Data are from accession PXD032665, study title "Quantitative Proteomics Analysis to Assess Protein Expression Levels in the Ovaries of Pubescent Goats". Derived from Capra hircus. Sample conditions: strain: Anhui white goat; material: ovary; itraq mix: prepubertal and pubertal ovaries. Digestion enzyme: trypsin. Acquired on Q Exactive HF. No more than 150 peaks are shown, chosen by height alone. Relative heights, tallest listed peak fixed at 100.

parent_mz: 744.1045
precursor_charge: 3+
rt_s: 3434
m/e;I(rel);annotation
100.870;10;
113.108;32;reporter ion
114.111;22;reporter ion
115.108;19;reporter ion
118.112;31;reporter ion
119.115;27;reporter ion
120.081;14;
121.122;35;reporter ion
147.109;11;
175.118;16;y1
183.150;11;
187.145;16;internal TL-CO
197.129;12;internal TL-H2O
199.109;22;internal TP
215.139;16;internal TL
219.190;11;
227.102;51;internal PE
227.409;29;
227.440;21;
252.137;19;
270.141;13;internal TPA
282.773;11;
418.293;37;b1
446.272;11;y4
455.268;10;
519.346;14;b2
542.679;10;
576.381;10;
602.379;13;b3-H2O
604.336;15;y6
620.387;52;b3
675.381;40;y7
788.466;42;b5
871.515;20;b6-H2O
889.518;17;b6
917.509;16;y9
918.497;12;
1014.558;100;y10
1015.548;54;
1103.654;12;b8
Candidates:
#1 (itraq8)-LTTPATLTLPEIAASGLTR, 99%
Mods: an iTRAQ 8-plex tag on the N-terminus; Elemental formula: C92[13C]7H172N25[15N]O31; Calculated mass: 2229.2887 Da; Bond coverage: 12 of 18; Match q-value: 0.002; Residues whose order the peaks leave open: P4-A5, L7-T8, E11-I12, A14-S15, G16-T18